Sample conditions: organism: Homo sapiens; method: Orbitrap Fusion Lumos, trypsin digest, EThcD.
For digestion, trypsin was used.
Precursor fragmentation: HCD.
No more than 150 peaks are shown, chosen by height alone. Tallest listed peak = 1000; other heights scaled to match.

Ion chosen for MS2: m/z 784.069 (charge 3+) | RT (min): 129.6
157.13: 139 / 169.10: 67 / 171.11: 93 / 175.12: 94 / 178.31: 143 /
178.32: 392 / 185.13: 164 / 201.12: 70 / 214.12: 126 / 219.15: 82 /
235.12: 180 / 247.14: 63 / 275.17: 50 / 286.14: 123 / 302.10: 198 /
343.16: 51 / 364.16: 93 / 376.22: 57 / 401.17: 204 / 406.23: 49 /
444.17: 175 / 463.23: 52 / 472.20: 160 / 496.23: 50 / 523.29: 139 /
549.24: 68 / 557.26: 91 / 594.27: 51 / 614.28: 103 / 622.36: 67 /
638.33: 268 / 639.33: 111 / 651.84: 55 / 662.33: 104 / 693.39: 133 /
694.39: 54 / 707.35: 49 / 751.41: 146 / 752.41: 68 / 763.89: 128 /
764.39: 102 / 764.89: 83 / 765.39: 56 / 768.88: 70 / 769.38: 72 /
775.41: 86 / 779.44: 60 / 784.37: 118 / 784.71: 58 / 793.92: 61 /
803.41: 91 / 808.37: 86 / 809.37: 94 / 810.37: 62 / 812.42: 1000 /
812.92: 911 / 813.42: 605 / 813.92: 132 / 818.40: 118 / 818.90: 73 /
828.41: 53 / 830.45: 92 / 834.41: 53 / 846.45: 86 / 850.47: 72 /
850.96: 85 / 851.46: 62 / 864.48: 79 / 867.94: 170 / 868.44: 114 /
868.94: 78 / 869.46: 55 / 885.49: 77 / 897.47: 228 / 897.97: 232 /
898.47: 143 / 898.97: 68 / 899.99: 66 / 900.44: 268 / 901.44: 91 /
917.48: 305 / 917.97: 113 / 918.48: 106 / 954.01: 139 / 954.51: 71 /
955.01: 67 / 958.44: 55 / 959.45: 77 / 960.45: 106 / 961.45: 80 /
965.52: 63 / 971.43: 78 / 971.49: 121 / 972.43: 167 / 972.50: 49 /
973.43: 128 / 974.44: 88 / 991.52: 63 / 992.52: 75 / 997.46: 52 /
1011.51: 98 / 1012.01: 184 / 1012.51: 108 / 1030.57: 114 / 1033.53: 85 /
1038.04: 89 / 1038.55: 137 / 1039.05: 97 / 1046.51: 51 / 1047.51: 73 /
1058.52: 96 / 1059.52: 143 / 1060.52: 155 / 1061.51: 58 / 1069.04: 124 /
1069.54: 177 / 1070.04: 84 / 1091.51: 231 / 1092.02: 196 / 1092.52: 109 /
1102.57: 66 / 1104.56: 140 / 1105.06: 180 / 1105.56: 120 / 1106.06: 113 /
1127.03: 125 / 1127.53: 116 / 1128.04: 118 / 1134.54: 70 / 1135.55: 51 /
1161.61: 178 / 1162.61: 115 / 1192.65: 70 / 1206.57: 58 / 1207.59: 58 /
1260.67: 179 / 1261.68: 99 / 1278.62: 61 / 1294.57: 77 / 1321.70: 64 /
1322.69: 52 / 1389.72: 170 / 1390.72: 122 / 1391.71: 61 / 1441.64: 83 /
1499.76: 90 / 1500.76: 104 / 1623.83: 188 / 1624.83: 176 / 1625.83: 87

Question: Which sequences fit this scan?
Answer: [+43.0058]-VADDLGIPHEVMLSHAVFTGAK (confidence 85%)

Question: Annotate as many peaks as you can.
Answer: y3 +GAK at 275.17, y4 +T at 376.22, y5 +F at 523.29, y6 +V at 622.36, y7 +A at 693.39, y8 +H at 830.45, y9 +S at 917.48, y10 +L at 1030.57, y11 +M at 1161.61, y12 +V at 1260.67, y13 +E at 1389.72, y14++ +H at 763.89, y15 +P at 1623.83, y15++ at 812.42, y17++ +GI at 897.47, y18++ +L at 954.01, y20++ +DD at 1069.04, y21++ +A at 1104.56, b2 +[+43.0058]-VA at 214.12, b4 +DD at 444.17, b5 +L at 557.26, b6 +G at 614.28, y2-NH3 at 201.12, y15-H2O++ at 803.41, y20-NH3++ at 1060.52, int. DLG at 286.14, int. ADD at 302.10, int. PHE at 364.16, int. DDLG at 401.17, int. PHEV at 463.23, int. PHEVM at 594.27, int. PHEVML at 707.35, y7 13C at 694.39, y14++ 13C at 764.39, y14++ 13C2 at 764.89, y14++ 13C3 at 765.39, y15++ 13C at 812.92, y15++ 13C2 at 813.42, y15++ 13C3 at 813.92, y17++ 13C at 897.97, y17++ 13C2 at 898.47, y17++ 13C3 at 898.97, y9 13C at 918.48, y18++ 13C at 954.51, y18++ 13C2 at 955.01, y20++ 13C at 1069.54, y20++ 13C2 at 1070.04, y21++ 13C at 1105.06, y21++ 13C2 at 1105.56, y21++ 13C3 at 1106.06, y11 13C at 1162.61, y12 13C at 1261.68, y13 13C at 1390.72, y13 13C2 at 1391.71, y15 13C at 1624.83, y15 13C2 at 1625.83

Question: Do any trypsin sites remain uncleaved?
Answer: None.

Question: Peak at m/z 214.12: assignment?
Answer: Peak m/z 214.12 -> b2: the first 2 residues (VA), charge 1+.